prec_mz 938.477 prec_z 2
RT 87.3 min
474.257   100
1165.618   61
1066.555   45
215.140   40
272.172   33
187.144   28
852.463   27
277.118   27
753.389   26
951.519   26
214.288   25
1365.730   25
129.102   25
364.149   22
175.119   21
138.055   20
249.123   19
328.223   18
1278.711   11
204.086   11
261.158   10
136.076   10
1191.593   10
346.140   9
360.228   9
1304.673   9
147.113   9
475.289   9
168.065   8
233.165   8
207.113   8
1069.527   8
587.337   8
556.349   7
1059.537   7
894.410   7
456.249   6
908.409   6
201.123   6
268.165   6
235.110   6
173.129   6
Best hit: FESFSIVDVVTAGYSVR (confidence 99%)
Modifications: none; Formula: C86H130N20O27; Monoisotopic mass: 1874.9414 Da; Protein match: Uncharacterized protein (DPMN_031324, A0A9D4RH80); Protein positions: 693-709; Organism: Dreissena polymorpha; Observed mass: 1874.939 Da; Residues the ladder does not order: F1-E2, T11-V16
Fragment matches:
474.257   100 = unknown
1165.618   61 = y11
1066.555   45 = y10
215.140   40 = unknown
272.172   33 = unknown
187.144   28 = unknown
852.463   27 = y8
277.118   27 = b2
753.389   26 = y7
951.519   26 = y9
214.288   25 = unknown
1365.730   25 = y13
129.102   25 = unknown
364.149   22 = b3
175.119   21 = y1
138.055   20 = unknown
249.123   19 = a2
328.223   18 = unknown
1278.711   11 = y12
204.086   11 = unknown
261.158   10 = unknown
136.076   10 = imm(Y)
1191.593   10 = unknown
346.140   9 = b3-H2O
360.228   9 = unknown
1304.673   9 = unknown
147.113   9 = unknown
475.289   9 = unknown
168.065   8 = unknown
233.165   8 = unknown
207.113   8 = int. SF-CO
1069.527   8 = unknown
587.337   8 = unknown
556.349   7 = unknown
1059.537   7 = unknown
894.410   7 = unknown
456.249   6 = unknown
908.409   6 = unknown
201.123   6 = int. SI
268.165   6 = unknown
235.110   6 = int. SF
173.129   6 = int. SI-CO

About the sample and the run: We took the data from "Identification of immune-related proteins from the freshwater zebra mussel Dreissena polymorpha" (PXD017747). Sample from Dreissena polymorpha. The sample was digested using trypsin. The mass spectrometer used for acquisition was Q Exactive HF.